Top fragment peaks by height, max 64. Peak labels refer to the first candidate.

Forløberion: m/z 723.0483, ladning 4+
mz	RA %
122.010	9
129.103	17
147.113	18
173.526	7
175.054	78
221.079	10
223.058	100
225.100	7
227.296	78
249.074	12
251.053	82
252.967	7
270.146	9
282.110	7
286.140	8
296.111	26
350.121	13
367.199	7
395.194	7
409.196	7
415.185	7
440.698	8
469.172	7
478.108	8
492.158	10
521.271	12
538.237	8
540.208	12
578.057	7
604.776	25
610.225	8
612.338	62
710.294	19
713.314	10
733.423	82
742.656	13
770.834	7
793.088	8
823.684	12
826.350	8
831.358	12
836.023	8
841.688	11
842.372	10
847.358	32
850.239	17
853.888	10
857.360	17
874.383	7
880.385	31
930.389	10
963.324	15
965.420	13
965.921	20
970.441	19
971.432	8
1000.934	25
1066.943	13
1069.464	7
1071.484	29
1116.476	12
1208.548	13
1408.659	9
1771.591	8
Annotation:
y1 +K: 147.11
y2 +C[+45.9877]: 296.11
y3 +L: 409.20
y4 +E: 538.24
y6 +GD: 710.29
y7 +F: 857.36
y8 +L: 970.44
y9 +T: 1071.48
y10 +H: 1208.55
y10++: 604.78
y12 +SL: 1408.66
y16++: 965.42
y17++ +A: 1000.93
y18++ +H: 1069.46
y18+++: 713.31
y21+++ +DES: 823.68
y22+++ +A: 847.36
y23+++ +V: 880.39
b2 +TC[+45.9877]: 251.05
b3 +V: 350.12
y1-H2O: 129.10
y14-NH3++: 853.89
a2: 223.06
int. C[+45.9877]V-CO: 221.08
int. SH: 225.10
int. C[+45.9877]V: 249.07
int. VAD: 286.14
int. VADE: 415.19
int. DESH: 469.17
y16++ 13C: 965.92
Top candidate: TC[+45.9877]VADESHAGC[+45.9877]EK[+58.0055]SLHTLFGDELC[+45.9877]K
Estimated probability: 0.70
Other candidates: -
Observed mass: 2888.164 Da

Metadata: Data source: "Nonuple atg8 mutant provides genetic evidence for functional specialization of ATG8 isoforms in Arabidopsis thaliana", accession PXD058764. Biological source: Arabidopsis thaliana. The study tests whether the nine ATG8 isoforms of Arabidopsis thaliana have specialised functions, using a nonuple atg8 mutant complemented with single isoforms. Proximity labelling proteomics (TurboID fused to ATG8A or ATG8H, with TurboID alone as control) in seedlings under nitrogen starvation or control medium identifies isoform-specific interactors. Protein cleavage by trypsin. Precursors were fragmented using HCD; instrument: Orbitrap Exploris 480.